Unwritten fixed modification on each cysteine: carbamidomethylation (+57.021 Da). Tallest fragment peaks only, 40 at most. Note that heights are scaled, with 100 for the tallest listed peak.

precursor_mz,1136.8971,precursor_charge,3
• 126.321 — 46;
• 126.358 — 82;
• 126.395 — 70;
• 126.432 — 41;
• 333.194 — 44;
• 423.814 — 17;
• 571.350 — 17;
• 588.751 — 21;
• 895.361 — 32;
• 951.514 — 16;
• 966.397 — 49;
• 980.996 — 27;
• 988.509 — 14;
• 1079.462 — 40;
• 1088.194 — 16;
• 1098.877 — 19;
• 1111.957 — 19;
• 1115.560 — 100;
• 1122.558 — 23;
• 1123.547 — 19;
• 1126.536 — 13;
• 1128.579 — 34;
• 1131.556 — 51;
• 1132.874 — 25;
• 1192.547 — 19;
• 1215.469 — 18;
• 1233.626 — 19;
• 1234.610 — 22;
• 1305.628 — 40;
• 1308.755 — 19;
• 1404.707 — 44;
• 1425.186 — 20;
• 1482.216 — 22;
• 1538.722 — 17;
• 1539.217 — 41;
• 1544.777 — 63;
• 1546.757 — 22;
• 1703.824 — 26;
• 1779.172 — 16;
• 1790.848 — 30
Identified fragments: 333.19 is y2; 1115.56 is precursor-CH4SO+++; 1123.55 is b21-NH3++; 1126.54 is b10-H2O; 1128.58 is y9-H2O; 1233.63 is y10; 1404.71 is b12; 1482.22 is b27++; 1538.72 is b28++; 1539.22 is b28++ M+1; 1544.78 is y13
Candidate sequences:
  DAFDVNQRPTFLGM(ox)GAKPVDSELTELDIWK - uncertain

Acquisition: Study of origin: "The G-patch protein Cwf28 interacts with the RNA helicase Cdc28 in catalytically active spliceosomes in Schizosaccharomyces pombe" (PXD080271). The sample was taken from Schizosaccharomyces pombe. Conditions of this sample: strain: h- cwf28-TAP::KanMX4; genotype: Cwf28 C-terminally TAP-tagged; material: tandem affinity purification eluate from cells; treatment: bait: Cwf28-TAP; medium: YE + 5S, 32 °C; extract: tandem affinity purification, tryptic digest. Peptides were produced with trypsin as the protease. How were the spectra acquired? On LTQ Orbitrap Elite, using HCD.